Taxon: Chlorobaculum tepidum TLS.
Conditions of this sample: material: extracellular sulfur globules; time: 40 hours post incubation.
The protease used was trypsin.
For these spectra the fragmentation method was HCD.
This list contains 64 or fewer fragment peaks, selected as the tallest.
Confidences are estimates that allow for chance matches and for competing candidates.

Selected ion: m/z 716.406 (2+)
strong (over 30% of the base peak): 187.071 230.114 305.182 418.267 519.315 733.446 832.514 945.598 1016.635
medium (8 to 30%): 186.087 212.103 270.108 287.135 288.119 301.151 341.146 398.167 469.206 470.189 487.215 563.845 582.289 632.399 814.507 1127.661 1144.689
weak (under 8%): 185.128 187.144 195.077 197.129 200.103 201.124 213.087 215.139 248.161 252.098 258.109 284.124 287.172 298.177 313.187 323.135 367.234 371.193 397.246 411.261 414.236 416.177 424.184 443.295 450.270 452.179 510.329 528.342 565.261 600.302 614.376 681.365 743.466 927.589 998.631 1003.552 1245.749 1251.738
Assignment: GETQALVTLTLGTK (0.99)
Chemical formula: C62H110N16O22; Calculated mass: 1430.7981 Da; Cleavages seen: 11 of 13; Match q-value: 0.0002; From protein: Polyribonucleotide nucleotidyltransferase (pnp, Q8KBY3); Location: 363-376; Measured neutral mass: 1430.797 Da
Explained peaks: 185.128: int AL, 187.071: b2+, 187.144: int TL-CO, 197.129: int TL-H2O, 200.103: int QA, 201.124: int VT, 212.103: int TQ-H2O, 215.139: int TL, 230.114: int TQ, 248.161: y2+, 270.108: b3-H2O+, 287.172: y3-H2O+, 288.119: b3+, 301.151: int TQA, 305.182: y3+, 313.187: int QAL, 398.167: b4-H2O+, 414.236: int TQAL, 416.177: b4+, 418.267: y4+, 469.206: b5-H2O+, 470.189: b5-NH3+, 487.215: b5+, 519.315: y5+, 563.845: y11-H2O++, 582.289: b6-H2O+, 600.302: b6+, 632.399: y6+, 733.446: y7+, 814.507: y8-H2O+, 832.514: y8+, 927.589: y9-H2O+, 945.598: y9+, 998.631: y10-H2O+, 1016.635: y10+, 1127.661: y11-NH3+, 1144.689: y11+, 1245.749: y12+